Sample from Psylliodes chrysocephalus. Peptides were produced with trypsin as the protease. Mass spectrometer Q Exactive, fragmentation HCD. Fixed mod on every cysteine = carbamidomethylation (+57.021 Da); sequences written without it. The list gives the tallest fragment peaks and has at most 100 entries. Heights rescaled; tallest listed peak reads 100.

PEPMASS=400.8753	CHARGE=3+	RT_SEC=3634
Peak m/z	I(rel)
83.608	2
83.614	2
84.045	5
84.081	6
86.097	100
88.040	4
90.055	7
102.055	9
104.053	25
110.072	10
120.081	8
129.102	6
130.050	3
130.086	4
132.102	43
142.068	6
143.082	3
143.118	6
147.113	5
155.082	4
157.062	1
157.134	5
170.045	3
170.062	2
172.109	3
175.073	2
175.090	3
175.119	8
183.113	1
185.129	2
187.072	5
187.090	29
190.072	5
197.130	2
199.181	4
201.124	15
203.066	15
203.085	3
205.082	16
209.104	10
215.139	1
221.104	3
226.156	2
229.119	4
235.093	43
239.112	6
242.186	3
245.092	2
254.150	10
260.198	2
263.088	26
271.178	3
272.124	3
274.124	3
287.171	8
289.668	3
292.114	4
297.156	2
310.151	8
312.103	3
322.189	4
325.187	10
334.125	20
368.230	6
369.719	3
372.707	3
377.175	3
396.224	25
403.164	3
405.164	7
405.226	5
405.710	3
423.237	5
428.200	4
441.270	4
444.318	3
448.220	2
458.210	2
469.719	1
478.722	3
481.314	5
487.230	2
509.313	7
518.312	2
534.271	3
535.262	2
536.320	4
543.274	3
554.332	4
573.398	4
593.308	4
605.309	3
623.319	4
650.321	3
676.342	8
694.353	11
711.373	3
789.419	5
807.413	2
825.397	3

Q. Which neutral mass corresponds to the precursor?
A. 1199.604 Da, where the mass equals 3 times (m/z − 1.00728).

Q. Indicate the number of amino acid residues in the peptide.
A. It contains 11 residues.

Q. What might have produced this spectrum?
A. MMAAELAHTLL
Probability: 0.99

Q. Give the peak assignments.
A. 84.045 -> immonium E-H2O, 86.097 -> immonium L/I, 102.055 -> immonium E, 104.053 -> immonium M, 110.072 -> immonium H, 132.102 -> y1, 143.082 -> int. AA, 157.134 -> int. LA-CO, 175.090 -> int. MA-CO, 185.129 -> int. LA, 197.130 -> int. TL-H2O, 203.085 -> int. MA, 209.104 -> int. AH, 215.139 -> int. TL, 221.104 -> int. HT-H2O, 235.093 -> a2, 239.112 -> int. HT, 263.088 -> b2, 272.124 -> int. AAE, 274.124 -> int. MAA, 310.151 -> int. AHT, 322.189 -> int. LAH, 334.125 -> b3, 403.164 -> int. MAAE, 405.164 -> b4, 423.237 -> int. LAHT, 428.200 -> b8²⁺, 469.719 -> b9-H2O²⁺, 478.722 -> b9²⁺, 535.262 -> b10²⁺, 536.320 -> y5-H2O, 554.332 -> y5

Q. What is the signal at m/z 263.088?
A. You are looking at b2 at m/z 263.088, which corresponds to the first 2 residues (MM), charge 1+.

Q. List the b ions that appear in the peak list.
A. b2, b3, b4, b8, b9 and b10.

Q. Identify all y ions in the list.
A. y1 and y5.